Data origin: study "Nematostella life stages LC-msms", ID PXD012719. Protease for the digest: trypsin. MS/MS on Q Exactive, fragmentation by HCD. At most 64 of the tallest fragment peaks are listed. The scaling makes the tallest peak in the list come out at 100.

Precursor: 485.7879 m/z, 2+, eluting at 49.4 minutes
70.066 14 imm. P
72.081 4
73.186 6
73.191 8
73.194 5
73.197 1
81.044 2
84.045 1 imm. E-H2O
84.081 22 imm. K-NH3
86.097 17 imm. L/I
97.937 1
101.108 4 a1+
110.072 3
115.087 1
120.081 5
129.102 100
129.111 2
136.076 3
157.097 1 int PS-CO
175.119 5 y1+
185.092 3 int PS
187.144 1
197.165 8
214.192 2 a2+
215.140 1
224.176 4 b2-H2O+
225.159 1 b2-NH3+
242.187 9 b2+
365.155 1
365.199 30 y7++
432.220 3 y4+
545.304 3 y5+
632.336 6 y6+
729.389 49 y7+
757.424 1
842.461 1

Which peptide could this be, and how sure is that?
KIPSLAGER - 99%

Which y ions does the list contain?
y1, y4, y5, y6 and y7.

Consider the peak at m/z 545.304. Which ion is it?
m/z 545.304: y5+, the last 5 residues (LAGER), charge 1+.